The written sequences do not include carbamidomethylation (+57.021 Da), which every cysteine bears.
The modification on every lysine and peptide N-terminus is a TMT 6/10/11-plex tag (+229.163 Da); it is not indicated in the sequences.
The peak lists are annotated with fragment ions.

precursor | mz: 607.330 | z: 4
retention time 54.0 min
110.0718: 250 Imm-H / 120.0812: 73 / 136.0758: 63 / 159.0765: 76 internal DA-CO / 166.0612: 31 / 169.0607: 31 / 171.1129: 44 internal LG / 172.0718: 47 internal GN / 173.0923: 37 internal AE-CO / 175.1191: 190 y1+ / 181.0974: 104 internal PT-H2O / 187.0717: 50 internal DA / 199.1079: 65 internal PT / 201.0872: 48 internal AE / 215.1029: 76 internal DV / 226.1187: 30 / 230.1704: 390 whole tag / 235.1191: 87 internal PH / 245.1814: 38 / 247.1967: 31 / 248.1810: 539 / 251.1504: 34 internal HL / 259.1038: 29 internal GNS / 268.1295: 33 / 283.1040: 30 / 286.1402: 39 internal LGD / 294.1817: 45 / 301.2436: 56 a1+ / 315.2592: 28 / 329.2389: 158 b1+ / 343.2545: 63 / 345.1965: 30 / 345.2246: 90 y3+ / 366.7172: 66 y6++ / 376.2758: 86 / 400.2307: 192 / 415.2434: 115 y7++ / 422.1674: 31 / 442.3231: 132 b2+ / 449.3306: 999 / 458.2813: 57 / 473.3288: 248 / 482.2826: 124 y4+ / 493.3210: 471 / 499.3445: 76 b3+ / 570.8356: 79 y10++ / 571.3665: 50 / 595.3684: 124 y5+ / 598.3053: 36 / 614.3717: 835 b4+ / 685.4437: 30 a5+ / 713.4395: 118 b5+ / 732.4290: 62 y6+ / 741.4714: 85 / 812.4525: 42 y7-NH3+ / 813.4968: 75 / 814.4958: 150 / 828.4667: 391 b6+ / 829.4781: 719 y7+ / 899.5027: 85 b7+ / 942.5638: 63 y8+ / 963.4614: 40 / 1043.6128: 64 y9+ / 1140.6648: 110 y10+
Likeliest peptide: VLGDVDAEGNSPTLPHLHGLR, 0.99
Monoisotopic mass: 2425.2917 Da
Explained intensity: 59%
Backbone bonds with an ion: 16 of 20
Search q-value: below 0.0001
Observed mass: 2425.291 Da
Residues whose order the peaks leave open: E8-S11, G19-L20

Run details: The analysed material came from Synechococcus elongatus PCC 7942 = FACHB-805. Conditions of this sample: strain: PCC 7942; method: TMT labelling, nanoLC-MS/MS Q Exactive HF-X, HCD DDA; mixed conditions: uninduced, 2 h induced, 4 h induced degron system (3 replicates each). Peptides were generated by digestion with trypsin.